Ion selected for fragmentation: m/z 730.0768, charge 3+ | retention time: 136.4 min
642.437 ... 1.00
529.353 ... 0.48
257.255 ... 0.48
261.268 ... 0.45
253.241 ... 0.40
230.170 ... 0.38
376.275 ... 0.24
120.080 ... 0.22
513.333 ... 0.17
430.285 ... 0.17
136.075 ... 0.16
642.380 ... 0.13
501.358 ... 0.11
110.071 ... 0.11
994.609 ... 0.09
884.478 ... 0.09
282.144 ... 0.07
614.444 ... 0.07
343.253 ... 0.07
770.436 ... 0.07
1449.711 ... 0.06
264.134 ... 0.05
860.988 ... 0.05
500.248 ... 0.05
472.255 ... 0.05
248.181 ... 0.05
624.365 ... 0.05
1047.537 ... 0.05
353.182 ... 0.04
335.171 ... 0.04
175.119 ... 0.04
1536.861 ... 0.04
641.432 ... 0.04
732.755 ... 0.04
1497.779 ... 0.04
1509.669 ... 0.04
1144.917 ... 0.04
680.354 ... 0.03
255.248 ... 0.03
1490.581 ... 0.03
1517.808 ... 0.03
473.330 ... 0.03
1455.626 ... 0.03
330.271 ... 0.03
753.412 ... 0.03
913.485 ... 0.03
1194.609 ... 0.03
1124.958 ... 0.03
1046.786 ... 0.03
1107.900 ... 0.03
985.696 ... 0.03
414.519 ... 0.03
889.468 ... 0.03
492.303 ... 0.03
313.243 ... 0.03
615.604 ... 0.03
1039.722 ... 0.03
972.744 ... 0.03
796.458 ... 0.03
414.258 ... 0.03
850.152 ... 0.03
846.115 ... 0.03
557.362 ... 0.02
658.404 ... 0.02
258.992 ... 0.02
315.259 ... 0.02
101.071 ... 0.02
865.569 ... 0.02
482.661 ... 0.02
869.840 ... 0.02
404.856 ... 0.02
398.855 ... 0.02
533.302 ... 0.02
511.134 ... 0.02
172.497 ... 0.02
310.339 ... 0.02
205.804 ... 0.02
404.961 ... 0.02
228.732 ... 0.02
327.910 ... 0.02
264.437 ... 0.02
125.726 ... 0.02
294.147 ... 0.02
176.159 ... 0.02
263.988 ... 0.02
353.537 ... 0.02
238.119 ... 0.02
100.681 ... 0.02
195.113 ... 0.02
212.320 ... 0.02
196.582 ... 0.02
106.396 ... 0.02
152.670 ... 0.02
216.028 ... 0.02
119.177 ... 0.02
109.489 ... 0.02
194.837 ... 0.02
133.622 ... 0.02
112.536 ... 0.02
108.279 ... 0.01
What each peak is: 376.275: y1, 513.333: y2, 642.380: y3, 770.436: y4, 884.478: y5, 1047.537: y6, 1194.609: y7, 1449.711: y10, 343.253: b1, 430.285: b2, 529.353: b3, 642.437: b4, 994.609: b8, 624.365: y3-H2O, 753.412: y4-NH3, 315.259: a1, 501.358: a3, 614.444: a4, 195.113: int. PP, 264.134: int. PPS-H2O, 282.144: int. PPS, 353.182: int. PPSA, 500.248: int. PPSAF, 101.071: immonium Q, 110.071: immonium H, 120.080: immonium F, 136.075: immonium Y, 230.170: whole tag
Rank 1: [TMT6plex]-LSVIPPSAFYNQEHK[TMT6plex] (confidence 0.99)
PTMs: a TMT 6/10/11-plex tag on the N-terminus and a TMT 6/10/11-plex tag on K15 | Molecular formula: C96[13C]8H160N22[15N]2O27 | Mass error: -0.4 ppm | Protein's organism: Mytilus galloprovincialis | Measured neutral mass: 2187.209 Da

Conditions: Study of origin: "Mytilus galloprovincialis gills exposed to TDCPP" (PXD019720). Sample from Mytilus galloprovincialis. The sample: run type: fraction series; material: gills; mixed conditions: control, solvent control (acetone) and TDCPP 10 µg/L at 7 and 28 days; extract: high pH reversed-phase peptide fraction; fraction: fraction 7. Proteolytic enzyme: trypsin. These spectra were measured on LTQ Orbitrap Elite.